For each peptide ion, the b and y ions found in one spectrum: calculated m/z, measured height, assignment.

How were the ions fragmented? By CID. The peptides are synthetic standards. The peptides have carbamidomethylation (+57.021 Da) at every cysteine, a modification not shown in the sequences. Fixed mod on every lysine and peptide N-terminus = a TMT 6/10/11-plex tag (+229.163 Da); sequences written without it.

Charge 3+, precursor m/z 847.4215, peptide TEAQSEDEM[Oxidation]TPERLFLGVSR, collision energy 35
{"mz": 474.2929, "i": 17}[y8^2] {"mz": 531.3250, "i": 17}[y5] {"mz": 587.3406, "i": 17}[y10^2]
{"mz": 659.3562, "i": 33}[b4] {"mz": 711.3821, "i": 33}[y12^2] {"mz": 746.3882, "i": 17}[b5]
{"mz": 775.9034, "i": 83}[y13^2] {"mz": 791.4774, "i": 50}[y7] {"mz": 833.4169, "i": 33}[y14^2]
{"mz": 875.4308, "i": 33}[b6] {"mz": 990.4578, "i": 100}[b7] {"mz": 1005.4698, "i": 17}[b15^2]
{"mz": 1041.0021, "i": 17}[y18^2] {"mz": 1090.5226, "i": 17}[b17^2] {"mz": 1119.5004, "i": 33}[b8]
{"mz": 1140.0568, "i": 17}[b18^2] {"mz": 1183.5728, "i": 33}[b19^2]

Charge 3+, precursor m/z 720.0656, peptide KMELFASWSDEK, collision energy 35
{"mz": 294.2177, "i": 1}[b1^2] {"mz": 359.7379, "i": 6}[b2^2] {"mz": 376.2757, "i": 31}[y1]
{"mz": 424.2592, "i": 33}[b3^2] {"mz": 447.2319, "i": 5}[y5^2] {"mz": 480.8013, "i": 27}[b4^2]
{"mz": 490.7480, "i": 5}[y6^2] {"mz": 505.3183, "i": 54}[y2] {"mz": 554.3354, "i": 84}[b5^2]
{"mz": 587.4281, "i": 7}[b1] {"mz": 589.8540, "i": 100}[b6^2] {"mz": 599.8007, "i": 2}[y8^2]
{"mz": 620.3453, "i": 35}[y3] {"mz": 633.3701, "i": 90}[b7^2] {"mz": 656.3428, "i": 5}[y9^2]
{"mz": 707.3773, "i": 79}[y4] {"mz": 726.4097, "i": 3}[b8^2] {"mz": 769.9257, "i": 20}[b9^2]
{"mz": 786.3843, "i": 3}[y11^2] {"mz": 827.4392, "i": 78}[b10^2] {"mz": 847.5112, "i": 7}[b3]
{"mz": 891.9604, "i": 16}[b11^2] {"mz": 893.4566, "i": 35}[y5] {"mz": 960.5953, "i": 6}[b4]
{"mz": 980.4886, "i": 39}[y6] {"mz": 1051.5258, "i": 15}[y7] {"mz": 1107.6637, "i": 7}[b5]
{"mz": 1178.7008, "i": 7}[b6] {"mz": 1198.5941, "i": 7}[y8] {"mz": 1265.7328, "i": 8}[b7]
{"mz": 1311.6782, "i": 5}[y9]

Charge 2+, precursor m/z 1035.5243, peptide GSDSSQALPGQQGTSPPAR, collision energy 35
{"mz": 440.2616, "i": 6}[y4] {"mz": 489.2506, "i": 21}[b3] {"mz": 527.2936, "i": 2}[y5]
{"mz": 576.2827, "i": 2}[b4] {"mz": 663.3147, "i": 2}[b5] {"mz": 685.3628, "i": 4}[y7]
{"mz": 791.3733, "i": 16}[b6] {"mz": 813.4213, "i": 4}[y8] {"mz": 862.4104, "i": 41}[b7]
{"mz": 941.4799, "i": 2}[y9] {"mz": 975.4944, "i": 63}[b8] {"mz": 998.5014, "i": 4}[y10]
{"mz": 1095.5542, "i": 100}[y11] {"mz": 1129.5687, "i": 2}[b10] {"mz": 1208.6382, "i": 16}[y12]
{"mz": 1257.6273, "i": 3}[b11] {"mz": 1279.6753, "i": 11}[y13] {"mz": 1385.6858, "i": 3}[b12]
{"mz": 1407.7339, "i": 4}[y14] {"mz": 1494.7660, "i": 3}[y15] {"mz": 1543.7550, "i": 2}[b14]
{"mz": 1581.7980, "i": 27}[y16] {"mz": 1630.7870, "i": 6}[b15] {"mz": 1895.9297, "i": 2}[b18]

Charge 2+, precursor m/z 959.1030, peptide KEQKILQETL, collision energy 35
{"mz": 587.4281, "i": 13}[b1] {"mz": 603.3348, "i": 1}[y5] {"mz": 657.9393, "i": 31}[b5^2]
{"mz": 714.4813, "i": 44}[b6^2] {"mz": 716.4189, "i": 11}[y6] {"mz": 778.5106, "i": 49}[b7^2]
{"mz": 843.0319, "i": 100}[b8^2] {"mz": 844.5293, "i": 9}[b3] {"mz": 893.5557, "i": 44}[b9^2]
{"mz": 1073.6768, "i": 4}[y7] {"mz": 1201.7354, "i": 9}[y8] {"mz": 1314.8712, "i": 4}[b5]
{"mz": 1330.7780, "i": 8}[y9] {"mz": 1427.9553, "i": 5}[b6]

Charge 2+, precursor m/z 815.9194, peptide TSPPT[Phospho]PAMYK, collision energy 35
{"mz": 331.2179, "i": 5}[b1] {"mz": 376.2757, "i": 21}[y1] {"mz": 418.2499, "i": 24}[b2]
{"mz": 419.7383, "i": 6}[y5^2] {"mz": 510.2454, "i": 2}[y6^2] {"mz": 515.3027, "i": 3}[b3]
{"mz": 539.3391, "i": 5}[y2] {"mz": 558.7717, "i": 6}[y7^2] {"mz": 607.2981, "i": 6}[y8^2]
{"mz": 650.8141, "i": 4}[y9^2] {"mz": 670.3796, "i": 5}[y3] {"mz": 741.4167, "i": 3}[y4]
{"mz": 793.3694, "i": 22}[b5] {"mz": 838.4694, "i": 100}[y5] {"mz": 961.4594, "i": 2}[b7]
{"mz": 1019.4835, "i": 3}[y6] {"mz": 1092.4998, "i": 3}[b8] {"mz": 1116.5363, "i": 7}[y7]
{"mz": 1213.5890, "i": 14}[y8] {"mz": 1255.5631, "i": 7}[b9] {"mz": 1300.6210, "i": 3}[y9]

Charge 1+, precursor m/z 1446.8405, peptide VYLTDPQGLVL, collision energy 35
{"mz": 492.3019, "i": 5}[b2] {"mz": 605.3860, "i": 6}[b3] {"mz": 626.3872, "i": 3}[y6]
{"mz": 706.4337, "i": 6}[b4] {"mz": 821.4606, "i": 100}[b5] {"mz": 1046.5720, "i": 7}[b7]
{"mz": 1103.5934, "i": 8}[b8] {"mz": 1118.6093, "i": 3}[y10] {"mz": 1216.6775, "i": 29}[b9]
{"mz": 1315.7460, "i": 49}[b10]

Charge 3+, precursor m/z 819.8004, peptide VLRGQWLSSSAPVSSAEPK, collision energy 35
{"mz": 329.2386, "i": 1}[b1] {"mz": 376.2757, "i": 10}[y1] {"mz": 392.2556, "i": 1}[b5^2]
{"mz": 424.2398, "i": 1}[y6^2] {"mz": 442.3227, "i": 3}[b2] {"mz": 473.3285, "i": 94}[y2]
{"mz": 485.2952, "i": 3}[b6^2] {"mz": 522.3004, "i": 17}[y8^2] {"mz": 541.8372, "i": 6}[b7^2]
{"mz": 557.8189, "i": 2}[y9^2] {"mz": 585.3533, "i": 8}[b8^2] {"mz": 598.4238, "i": 2}[b3]
{"mz": 601.3349, "i": 1}[y10^2] {"mz": 602.3711, "i": 16}[y3] {"mz": 628.8693, "i": 9}[b9^2]
{"mz": 655.4453, "i": 1}[b4] {"mz": 672.3853, "i": 36}[b10^2] {"mz": 673.4082, "i": 25}[y4]
{"mz": 688.3669, "i": 2}[y12^2] {"mz": 707.9039, "i": 67}[b11^2] {"mz": 744.9090, "i": 2}[y13^2]
{"mz": 756.4302, "i": 11}[b12^2] {"mz": 760.4402, "i": 21}[y5] {"mz": 783.5038, "i": 7}[b5]
{"mz": 805.9644, "i": 37}[b13^2] {"mz": 847.4723, "i": 34}[y6] {"mz": 849.4805, "i": 29}[b14^2]
{"mz": 892.9965, "i": 17}[b15^2] {"mz": 901.9779, "i": 1}[y15^2] {"mz": 928.5150, "i": 26}[b16^2]
{"mz": 930.4886, "i": 3}[y16^2] {"mz": 946.5406, "i": 7}[y7] {"mz": 969.5831, "i": 3}[b6]
{"mz": 993.0363, "i": 100}[b17^2] {"mz": 1008.5392, "i": 2}[y17^2] {"mz": 1041.5627, "i": 2}[b18^2]
{"mz": 1043.5934, "i": 52}[y8] {"mz": 1065.0813, "i": 6}[y18^2] {"mz": 1082.6672, "i": 5}[b7]
{"mz": 1114.6306, "i": 7}[y9] {"mz": 1169.6992, "i": 3}[b8] {"mz": 1201.6626, "i": 2}[y10]
{"mz": 1256.7313, "i": 2}[b9] {"mz": 1288.6946, "i": 1}[y11] {"mz": 1343.7633, "i": 4}[b10]
{"mz": 1375.7267, "i": 2}[y12] {"mz": 1414.8004, "i": 29}[b11] {"mz": 1610.9216, "i": 1}[b13]